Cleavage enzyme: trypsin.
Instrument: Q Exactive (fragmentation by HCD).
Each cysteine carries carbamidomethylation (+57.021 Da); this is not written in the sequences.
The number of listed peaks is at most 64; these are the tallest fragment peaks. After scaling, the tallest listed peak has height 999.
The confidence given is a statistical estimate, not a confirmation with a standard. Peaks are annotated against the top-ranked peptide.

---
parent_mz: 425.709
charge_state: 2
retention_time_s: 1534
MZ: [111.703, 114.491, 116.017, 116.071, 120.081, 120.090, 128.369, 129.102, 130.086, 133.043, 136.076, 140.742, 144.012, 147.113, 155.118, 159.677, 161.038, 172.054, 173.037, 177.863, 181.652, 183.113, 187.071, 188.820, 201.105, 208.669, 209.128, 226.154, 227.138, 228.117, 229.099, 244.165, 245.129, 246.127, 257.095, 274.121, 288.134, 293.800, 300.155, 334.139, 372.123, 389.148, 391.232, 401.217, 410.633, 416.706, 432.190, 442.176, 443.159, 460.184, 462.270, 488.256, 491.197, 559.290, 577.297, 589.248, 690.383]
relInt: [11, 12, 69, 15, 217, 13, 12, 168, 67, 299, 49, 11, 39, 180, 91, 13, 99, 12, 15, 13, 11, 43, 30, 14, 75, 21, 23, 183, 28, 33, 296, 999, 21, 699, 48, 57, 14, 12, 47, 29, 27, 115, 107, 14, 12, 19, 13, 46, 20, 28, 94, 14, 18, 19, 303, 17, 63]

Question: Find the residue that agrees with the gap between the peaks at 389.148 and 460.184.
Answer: A difference of 71.036 is observed; it matches alanine (A), residue mass 71.037.

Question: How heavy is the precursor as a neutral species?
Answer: Taking the proton mass 1.00728 off the m/z and then multiplying by 2 gives 849.403 Da.

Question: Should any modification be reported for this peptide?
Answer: No modifications to list.

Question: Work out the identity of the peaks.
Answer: y1 (147.113) | y2 (244.165) | y3 (391.232) | y4 (462.270) | y5 (577.297) | y6 (690.383) | b2 (274.121) | b3 (389.148) | b4 (460.184) | y1-H2O (129.102) | y1-NH3 (130.086) | y2-H2O (226.154) | y2-NH3 (227.138) | y5-H2O (559.290) | b4-H2O (442.176) | b5-H2O (589.248) | a1 (133.043) | a2 (246.127) | a4 (432.190) | precursor-H2O²⁺ (416.706) | int DA (187.071) | int FP (245.129) | int LDA (300.155) | int DAF (334.139) | imm(F) (120.081)

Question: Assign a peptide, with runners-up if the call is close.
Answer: CLDAFPK - 99%

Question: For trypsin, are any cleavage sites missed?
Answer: No site was missed.

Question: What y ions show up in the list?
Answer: y1, y2, y3, y4, y5 and y6.